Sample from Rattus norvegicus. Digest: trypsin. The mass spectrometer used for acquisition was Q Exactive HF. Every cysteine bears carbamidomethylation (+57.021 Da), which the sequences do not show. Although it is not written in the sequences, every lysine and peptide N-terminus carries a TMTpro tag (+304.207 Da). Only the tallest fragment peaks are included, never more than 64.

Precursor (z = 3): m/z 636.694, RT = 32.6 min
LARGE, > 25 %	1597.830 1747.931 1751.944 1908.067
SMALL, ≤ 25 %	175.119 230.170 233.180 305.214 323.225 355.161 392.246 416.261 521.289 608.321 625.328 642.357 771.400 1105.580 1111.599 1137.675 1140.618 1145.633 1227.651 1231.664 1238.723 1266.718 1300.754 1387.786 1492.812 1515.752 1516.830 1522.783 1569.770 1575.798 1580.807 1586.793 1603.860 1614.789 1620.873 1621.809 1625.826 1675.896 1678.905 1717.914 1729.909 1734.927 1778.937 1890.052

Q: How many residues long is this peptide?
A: Its length is 11 residues.

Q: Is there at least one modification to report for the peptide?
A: Modifications to report: none.

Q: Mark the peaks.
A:
* 175.119 = y1+ +R
* 416.261 = y3+ +QL
* 642.357 = y5+ +PE
* 771.400 = y6+ +E
* 1300.754 = y8+ +PK
* 1387.786 = y9+ +S
* 1516.830 = y10+ +E
* 392.246 = b1+ +S
* 521.289 = b2+ +E
* 608.321 = b3+ +S
* 1137.675 = b5+ +PK
* 1266.718 = b6+ +E
* 1492.812 = b8+ +PE
* 1620.873 = b9+ +Q
* 625.328 = y5-NH3+
* 1238.723 = a6+
* 1908.067 = p+
* 305.214 = whole tag

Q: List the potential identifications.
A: SESPKEPEQLR
Match confidence: near certain, 99%